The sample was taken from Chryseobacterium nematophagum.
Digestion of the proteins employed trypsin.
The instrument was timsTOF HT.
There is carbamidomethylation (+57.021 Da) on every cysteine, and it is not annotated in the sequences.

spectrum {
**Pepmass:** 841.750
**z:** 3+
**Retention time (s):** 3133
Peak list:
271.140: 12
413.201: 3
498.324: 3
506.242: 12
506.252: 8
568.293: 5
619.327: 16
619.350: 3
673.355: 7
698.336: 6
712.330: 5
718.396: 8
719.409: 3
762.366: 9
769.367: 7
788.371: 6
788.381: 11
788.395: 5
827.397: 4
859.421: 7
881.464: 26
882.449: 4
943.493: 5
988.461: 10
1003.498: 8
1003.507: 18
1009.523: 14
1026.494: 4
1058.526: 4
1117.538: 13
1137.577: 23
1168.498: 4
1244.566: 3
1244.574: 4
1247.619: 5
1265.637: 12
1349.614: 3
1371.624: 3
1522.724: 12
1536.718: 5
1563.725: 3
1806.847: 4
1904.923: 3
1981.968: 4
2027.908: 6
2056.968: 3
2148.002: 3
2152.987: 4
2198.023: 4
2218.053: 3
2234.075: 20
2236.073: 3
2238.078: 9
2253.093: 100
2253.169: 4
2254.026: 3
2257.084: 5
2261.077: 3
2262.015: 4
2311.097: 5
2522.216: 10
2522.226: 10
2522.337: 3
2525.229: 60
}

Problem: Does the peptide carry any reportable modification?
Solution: No, nothing to report.

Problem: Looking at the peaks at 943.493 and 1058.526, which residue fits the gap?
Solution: Observed difference: 115.033. Matching residue: aspartate (D). Residue mass: 115.027.

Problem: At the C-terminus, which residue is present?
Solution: Lysine (K)

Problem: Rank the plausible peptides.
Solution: NGVPVTDFLDAEQQQYVIEETK
Probability correct: 99%

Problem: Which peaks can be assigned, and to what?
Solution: 271.140: b3; 413.201: internal PVTD; 506.242: y4; 619.327: y5; 673.355: internal PVTDFL; 718.396: y6; 881.464: y7; 943.493: b9; 1009.523: y8; 1058.526: b10; 1137.577: y9; 1247.619: y10-H2O; 1265.637: y10; 1563.725: y13-NH3; 1904.923: b17; 2056.968: y17; 2236.073: y19-NH3; 2253.093: y19

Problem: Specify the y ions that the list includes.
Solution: y4, y5, y6, y7, y8, y9, y10, y17 and y19.

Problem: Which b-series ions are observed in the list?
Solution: b3, b9, b10 and b17.

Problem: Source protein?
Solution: Malate dehydrogenase (D1631_07460, A0A3M7LBH1), residues 190 to 211.

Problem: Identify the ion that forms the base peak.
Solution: The signal at m/z 2253.093 corresponds to y19, namely the last 19 residues (PVTDFLDAEQQQYVIEETK), charge 1+.